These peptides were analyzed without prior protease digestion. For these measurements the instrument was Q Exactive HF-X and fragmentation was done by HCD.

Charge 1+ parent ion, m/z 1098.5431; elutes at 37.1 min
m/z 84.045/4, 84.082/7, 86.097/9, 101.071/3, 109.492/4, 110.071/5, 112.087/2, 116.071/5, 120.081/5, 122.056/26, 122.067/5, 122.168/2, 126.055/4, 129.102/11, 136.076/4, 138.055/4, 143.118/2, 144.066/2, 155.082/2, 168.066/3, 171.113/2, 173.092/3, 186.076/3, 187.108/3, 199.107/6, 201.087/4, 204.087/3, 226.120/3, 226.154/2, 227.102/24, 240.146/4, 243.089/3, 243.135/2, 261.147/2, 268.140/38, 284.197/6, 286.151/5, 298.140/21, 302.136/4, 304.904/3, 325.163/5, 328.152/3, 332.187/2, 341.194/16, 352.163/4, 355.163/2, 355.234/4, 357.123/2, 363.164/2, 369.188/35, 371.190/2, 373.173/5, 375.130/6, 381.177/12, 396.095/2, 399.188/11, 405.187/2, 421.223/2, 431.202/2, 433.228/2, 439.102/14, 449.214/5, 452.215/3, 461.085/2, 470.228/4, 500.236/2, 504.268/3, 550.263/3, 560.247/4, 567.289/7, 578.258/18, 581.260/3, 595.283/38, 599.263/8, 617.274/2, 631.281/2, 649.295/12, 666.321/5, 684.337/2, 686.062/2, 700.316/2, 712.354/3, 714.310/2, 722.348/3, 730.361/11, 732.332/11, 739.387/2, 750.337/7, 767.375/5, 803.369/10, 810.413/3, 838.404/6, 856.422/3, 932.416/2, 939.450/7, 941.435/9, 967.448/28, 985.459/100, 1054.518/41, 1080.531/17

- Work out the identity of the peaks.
  b(5) = 595.283; b(2) = 268.140; b(3) = 369.188; b(9) = 967.448; int. PEA = 298.140; b(5)-NH3 = 578.258; parent-H2O = 1080.531; a(3) = 341.194; b(6)-NH3 = 649.295; y(7) = 730.361; int. TPEA = 399.188; L/I immonium = 86.097; int. PEATAE = 599.263; b(7)-NH3 = 750.337; a(5) = 567.289; a(9) = 939.450; b(8) = 838.404; b(7) = 767.375; int. EATA = 373.173; b(6) = 666.321; a(2) = 240.146; int. EAT = 302.136; a(1) = 84.045; int. PEATA = 470.228; a(8) = 810.413; int. TPE = 328.152; Q immonium = 101.071; y(7)-H2O = 712.354; y(5) = 504.268; y(2)-H2O = 243.135; y(4) = 433.228; R-NH3 immonium = 112.087; y(3) = 332.187; y(2) = 261.147

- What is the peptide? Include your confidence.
  [Gln->pyro-Glu]-QRTPEATAEI
Assignment confidence: 0.99

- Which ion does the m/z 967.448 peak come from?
  The ion b(9) accounts for m/z 967.448: the first 9 residues (QRTPEATAE), charge 1+.

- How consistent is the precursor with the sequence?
  By calculation the m/z is 1098.5426, which means an error of +0.5 ppm.

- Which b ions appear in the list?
  b2, b3, b5, b6, b7, b8 and b9.